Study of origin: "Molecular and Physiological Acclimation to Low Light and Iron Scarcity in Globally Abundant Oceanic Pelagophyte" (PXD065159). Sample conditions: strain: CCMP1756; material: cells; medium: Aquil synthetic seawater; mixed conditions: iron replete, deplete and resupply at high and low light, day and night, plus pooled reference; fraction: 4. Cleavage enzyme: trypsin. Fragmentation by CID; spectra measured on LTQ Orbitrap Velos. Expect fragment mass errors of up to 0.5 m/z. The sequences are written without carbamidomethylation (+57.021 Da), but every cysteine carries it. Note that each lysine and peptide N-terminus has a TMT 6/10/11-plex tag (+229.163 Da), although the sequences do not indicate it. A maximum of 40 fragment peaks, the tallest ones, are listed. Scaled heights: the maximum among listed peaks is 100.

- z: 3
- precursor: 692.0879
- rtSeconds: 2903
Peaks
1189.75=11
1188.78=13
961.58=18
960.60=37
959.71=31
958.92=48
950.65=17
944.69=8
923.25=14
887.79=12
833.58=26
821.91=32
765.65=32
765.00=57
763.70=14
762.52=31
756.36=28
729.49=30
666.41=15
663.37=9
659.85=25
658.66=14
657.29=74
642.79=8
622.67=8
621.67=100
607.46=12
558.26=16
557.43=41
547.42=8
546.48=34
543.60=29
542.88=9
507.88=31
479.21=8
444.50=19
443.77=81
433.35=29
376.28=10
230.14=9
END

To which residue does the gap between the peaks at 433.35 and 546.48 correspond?
Difference 113.13, in line with leucine or isoleucine (L/I) (residue mass 113.08).

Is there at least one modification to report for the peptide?
No, none to report.

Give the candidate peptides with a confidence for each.
ALKDAGVQASEIGK
Est. probability: 0.99

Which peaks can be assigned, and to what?
  376.28 y1 +K
  433.35 y2 +G
  546.48 y3 +I
  762.52 y5 +SE
  833.58 y6 +A
  1188.78 y10
  887.79 y13++ +LKD
  443.77 b4++
  507.88 b6++ +AG
  557.43 b7++ +V
  621.67 b8++ +Q
  657.29 b9++ +A
  765.00 b11++ +SE
  821.91 b12++ +I
  944.69 y7-NH3
  547.42 y3 isotope
  763.70 y5 isotope
  1189.75 y10 isotope